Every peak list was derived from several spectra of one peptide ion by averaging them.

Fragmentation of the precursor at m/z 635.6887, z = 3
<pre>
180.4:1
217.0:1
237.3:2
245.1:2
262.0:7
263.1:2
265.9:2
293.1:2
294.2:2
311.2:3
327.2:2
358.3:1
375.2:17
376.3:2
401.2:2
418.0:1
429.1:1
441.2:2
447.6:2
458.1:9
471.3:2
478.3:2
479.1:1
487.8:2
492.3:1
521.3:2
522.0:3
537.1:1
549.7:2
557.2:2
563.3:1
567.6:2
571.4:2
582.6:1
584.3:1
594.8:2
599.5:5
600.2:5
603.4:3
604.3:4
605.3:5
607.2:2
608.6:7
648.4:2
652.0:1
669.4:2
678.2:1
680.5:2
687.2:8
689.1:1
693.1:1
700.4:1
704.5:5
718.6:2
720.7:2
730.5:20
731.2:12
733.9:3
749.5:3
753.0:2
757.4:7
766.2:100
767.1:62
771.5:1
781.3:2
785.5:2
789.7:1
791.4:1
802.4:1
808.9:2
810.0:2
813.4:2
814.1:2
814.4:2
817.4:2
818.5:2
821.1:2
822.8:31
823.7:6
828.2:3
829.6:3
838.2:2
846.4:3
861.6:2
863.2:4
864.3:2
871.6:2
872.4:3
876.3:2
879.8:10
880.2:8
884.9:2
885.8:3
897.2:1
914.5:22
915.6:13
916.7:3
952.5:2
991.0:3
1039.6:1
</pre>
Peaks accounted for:
605.3	y5
704.5	y6 +V
817.4	y7 +I
914.5	y8 +P
458.1	y8^2
522.0	y9^2 +K
687.2	y12^2 +DNT
730.5	y13^2 +S
766.2	y14^2 +A
822.8	y15^2 +I
262.0	b2 +M(ox)N
375.2	b3 +I
863.2	b8
879.8	b16^2 or y16^2
376.3	b3 13C
864.3	b8 13C
915.6	y8 13C
Plausible peptides:
1) M(ox)NIASDNTKPIVLFVVK [confident]
PTMs: oxidation on M1 | Chemical formula: C86H145N21O25S | Theoretical neutral mass: 1904.0441 Da | Intensity explained: 51% | Bond coverage: 9 of 16 | Protein's organism: Schizosaccharomyces pombe

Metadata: The sample material stems from Schizosaccharomyces pombe. Acquired with CID fragmentation. Expect fragment mass errors of up to 0.5 m/z.